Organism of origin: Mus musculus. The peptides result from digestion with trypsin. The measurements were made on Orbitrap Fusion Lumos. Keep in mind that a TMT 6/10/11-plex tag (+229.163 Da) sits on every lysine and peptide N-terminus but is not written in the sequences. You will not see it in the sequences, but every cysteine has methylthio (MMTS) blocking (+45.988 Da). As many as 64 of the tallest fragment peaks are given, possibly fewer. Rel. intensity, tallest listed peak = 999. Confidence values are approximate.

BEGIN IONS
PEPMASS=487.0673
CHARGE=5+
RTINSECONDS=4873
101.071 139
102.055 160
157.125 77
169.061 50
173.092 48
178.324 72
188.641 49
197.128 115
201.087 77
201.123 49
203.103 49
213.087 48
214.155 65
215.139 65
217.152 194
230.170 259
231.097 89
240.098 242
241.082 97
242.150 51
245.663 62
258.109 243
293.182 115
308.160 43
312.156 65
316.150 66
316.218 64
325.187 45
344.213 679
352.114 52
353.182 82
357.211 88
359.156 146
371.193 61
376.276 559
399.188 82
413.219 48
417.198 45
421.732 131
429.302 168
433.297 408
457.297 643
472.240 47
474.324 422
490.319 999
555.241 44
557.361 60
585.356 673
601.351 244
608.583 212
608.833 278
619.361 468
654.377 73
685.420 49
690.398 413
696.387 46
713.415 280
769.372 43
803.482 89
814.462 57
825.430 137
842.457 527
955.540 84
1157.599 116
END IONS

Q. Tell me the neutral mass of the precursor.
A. (m/z − 1.00728) × 5 = 2430.300 Da.

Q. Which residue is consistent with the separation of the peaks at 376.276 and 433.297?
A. Gap of 57.021 observed, consistent with residue mass 57.021 for glycine (G).

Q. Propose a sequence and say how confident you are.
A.
1. NLQQEISDLTEQIAEGGK	confident

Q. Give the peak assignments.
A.
- immonium Q, 101.071
- immonium E, 102.055
- int. AE-CO, 173.092
- y1++, 188.641
- int. LT-H2O, 197.128
- int. AE, 201.087
- int. IS, 201.123
- int. TE-CO, 203.103
- int. TE-H2O, 213.087
- int. LQ-CO, 214.155
- int. LT, 215.139
- y2++, 217.152
- whole tag, 230.170
- int. TE, 231.097
- int. QE-H2O, 240.098
- int. LQ, 242.150
- y3++, 245.663
- int. QE, 258.109
- int. ISD, 316.150
- a1, 316.218
- b1, 344.213
- int. QEI-H2O, 353.182
- int. TEQ, 359.156
- int. QEI, 371.193
- y1, 376.276
- int. SDLT, 417.198
- a2, 429.302
- y2, 433.297
- b2, 457.297
- int. LTEQ, 472.240
- y3, 490.319
- a3, 557.361
- b3, 585.356
- y4-H2O, 601.351
- prec++++, 608.583
- prec++++ iso1, 608.833
- y4, 619.361
- a4, 685.420
- y5, 690.398
- b4-NH3, 696.387
- b4, 713.415
- y6, 803.482
- a5, 814.462
- b5-NH3, 825.430
- b5, 842.457
- b6, 955.540
- b8, 1157.599

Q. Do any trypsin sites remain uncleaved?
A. Missed sites: 0.

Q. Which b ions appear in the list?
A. b1, b2, b3, b4, b5, b6 and b8.